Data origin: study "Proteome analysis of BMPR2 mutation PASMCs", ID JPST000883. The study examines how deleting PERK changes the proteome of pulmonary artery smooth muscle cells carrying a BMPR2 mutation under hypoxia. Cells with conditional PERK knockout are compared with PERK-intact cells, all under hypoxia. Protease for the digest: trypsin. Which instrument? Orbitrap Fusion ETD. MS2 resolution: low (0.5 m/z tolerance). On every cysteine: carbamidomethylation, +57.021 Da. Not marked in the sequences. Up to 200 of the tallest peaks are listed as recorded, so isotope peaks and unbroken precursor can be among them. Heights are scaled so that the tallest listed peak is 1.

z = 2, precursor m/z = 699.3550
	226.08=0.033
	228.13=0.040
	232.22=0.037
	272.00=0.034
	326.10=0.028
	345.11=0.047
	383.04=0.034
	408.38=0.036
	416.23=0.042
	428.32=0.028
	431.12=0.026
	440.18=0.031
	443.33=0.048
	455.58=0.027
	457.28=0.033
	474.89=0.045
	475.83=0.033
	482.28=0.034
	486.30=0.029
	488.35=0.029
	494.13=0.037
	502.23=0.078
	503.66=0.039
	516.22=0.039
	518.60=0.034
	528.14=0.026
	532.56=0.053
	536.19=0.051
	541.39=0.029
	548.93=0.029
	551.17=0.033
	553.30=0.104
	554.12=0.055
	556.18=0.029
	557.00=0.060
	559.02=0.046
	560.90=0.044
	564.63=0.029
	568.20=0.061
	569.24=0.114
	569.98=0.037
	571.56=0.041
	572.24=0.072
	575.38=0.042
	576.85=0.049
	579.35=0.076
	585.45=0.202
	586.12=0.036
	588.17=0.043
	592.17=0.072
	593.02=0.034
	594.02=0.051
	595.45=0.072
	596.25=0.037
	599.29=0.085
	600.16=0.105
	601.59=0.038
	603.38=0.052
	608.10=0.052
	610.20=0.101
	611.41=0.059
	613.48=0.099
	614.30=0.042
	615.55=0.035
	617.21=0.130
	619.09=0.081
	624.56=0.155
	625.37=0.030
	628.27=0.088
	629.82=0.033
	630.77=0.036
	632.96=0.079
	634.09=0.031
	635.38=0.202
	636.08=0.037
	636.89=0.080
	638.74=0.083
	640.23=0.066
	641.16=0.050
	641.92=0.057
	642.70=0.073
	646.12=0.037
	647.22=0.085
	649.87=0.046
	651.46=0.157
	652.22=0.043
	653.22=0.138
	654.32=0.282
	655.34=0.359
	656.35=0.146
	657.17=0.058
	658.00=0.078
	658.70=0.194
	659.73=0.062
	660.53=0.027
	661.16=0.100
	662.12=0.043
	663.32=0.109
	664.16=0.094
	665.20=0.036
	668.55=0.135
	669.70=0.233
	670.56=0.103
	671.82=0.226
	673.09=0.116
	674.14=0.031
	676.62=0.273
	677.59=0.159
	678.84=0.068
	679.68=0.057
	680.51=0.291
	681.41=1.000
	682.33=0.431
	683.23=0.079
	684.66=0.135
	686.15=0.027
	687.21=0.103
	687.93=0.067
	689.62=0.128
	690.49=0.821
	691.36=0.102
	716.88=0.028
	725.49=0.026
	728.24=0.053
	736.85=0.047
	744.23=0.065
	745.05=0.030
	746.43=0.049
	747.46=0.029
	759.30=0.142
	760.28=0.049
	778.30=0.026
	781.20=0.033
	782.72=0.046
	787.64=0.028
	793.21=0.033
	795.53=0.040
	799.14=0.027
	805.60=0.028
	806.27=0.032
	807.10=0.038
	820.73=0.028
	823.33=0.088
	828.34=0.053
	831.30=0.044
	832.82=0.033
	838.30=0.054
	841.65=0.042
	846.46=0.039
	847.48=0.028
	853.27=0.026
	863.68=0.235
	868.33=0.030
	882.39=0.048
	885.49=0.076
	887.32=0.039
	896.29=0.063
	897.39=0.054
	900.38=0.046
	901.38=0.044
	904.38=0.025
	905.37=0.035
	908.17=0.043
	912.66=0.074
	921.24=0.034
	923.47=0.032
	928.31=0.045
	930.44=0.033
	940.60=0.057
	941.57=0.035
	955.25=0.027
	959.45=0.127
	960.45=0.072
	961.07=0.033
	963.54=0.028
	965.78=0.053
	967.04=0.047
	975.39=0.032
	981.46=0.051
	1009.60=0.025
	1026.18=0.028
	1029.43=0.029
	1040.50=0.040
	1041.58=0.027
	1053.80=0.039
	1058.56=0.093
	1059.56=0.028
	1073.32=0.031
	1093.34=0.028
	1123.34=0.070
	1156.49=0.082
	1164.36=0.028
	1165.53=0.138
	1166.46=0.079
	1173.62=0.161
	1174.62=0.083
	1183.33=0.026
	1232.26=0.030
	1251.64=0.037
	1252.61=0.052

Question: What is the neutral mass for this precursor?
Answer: 1396.695 Da. Working: subtract the proton mass 1.00728 from the m/z, then multiply by 2.

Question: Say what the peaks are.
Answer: b5-NH3 at 536.19, b5 at 553.30, y5-H2O at 599.29, y5 at 617.21, b6-NH3 at 635.38, precursor-H2O++ at 690.49, y6 at 746.43, y6 isotope at 747.46, b8 at 896.29, y8 at 959.45, y8 isotope at 960.45, y9 at 1058.56, y9 isotope at 1059.56, y10-NH3 at 1156.49, y10 at 1173.62, y10 isotope at 1174.62, b11 at 1251.64

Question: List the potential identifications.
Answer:
1. SHDVNVEDLNKK: 0.99

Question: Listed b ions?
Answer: b5, b8 and b11.

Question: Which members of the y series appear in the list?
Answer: y5, y6, y8, y9 and y10.

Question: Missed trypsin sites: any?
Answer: 1 found, after K11.